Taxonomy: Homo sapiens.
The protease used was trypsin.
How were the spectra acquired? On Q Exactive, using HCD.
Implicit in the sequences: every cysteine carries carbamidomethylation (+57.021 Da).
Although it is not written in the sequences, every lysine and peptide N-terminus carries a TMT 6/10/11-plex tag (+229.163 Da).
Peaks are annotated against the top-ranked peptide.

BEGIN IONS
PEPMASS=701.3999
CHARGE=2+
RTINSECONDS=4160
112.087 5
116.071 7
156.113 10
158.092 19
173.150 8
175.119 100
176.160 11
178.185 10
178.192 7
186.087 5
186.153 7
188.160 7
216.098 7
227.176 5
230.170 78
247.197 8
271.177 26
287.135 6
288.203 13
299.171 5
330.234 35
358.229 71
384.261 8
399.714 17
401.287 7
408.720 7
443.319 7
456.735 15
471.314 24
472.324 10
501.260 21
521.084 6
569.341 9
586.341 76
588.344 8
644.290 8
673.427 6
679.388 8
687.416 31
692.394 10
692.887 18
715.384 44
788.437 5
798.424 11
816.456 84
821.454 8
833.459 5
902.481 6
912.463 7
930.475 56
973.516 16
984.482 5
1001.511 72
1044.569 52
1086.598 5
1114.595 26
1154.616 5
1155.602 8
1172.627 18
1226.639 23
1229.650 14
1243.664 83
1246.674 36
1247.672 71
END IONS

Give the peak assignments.
m/z 175.119: y1
m/z 288.203: y2
m/z 401.287: y3
m/z 472.324: y4
m/z 687.416: y6
m/z 816.456: y7
m/z 1044.569: y9
m/z 358.229: b1
m/z 471.314: b2
m/z 586.341: b3
m/z 715.384: b4
m/z 930.475: b6
m/z 1001.511: b7
m/z 1114.595: b8
m/z 158.092: y1-NH3
m/z 271.177: y2-NH3
m/z 384.261: y3-NH3
m/z 569.341: y5-NH3
m/z 798.424: b5-H2O
m/z 912.463: b6-H2O
m/z 984.482: b7-NH3
m/z 330.234: a1
m/z 443.319: a2
m/z 902.481: a6
m/z 973.516: a7
m/z 1086.598: a8
m/z 692.394: precursor-H2O²⁺
m/z 692.887: precursor-NH3²⁺
m/z 186.087: internal NA
m/z 216.098: internal TN
m/z 227.176: internal LL
m/z 287.135: internal TNA
m/z 299.171: internal NAL
m/z 112.087: imm R-NH3
m/z 230.170: intact tag

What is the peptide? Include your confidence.
QLDETNALLR 99%

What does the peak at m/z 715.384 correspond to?
m/z 715.384 is b4: the first 4 residues (QLDE), charge 1+.

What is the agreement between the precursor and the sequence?
Calculated m/z 701.3986 implies an error of +1.9 ppm.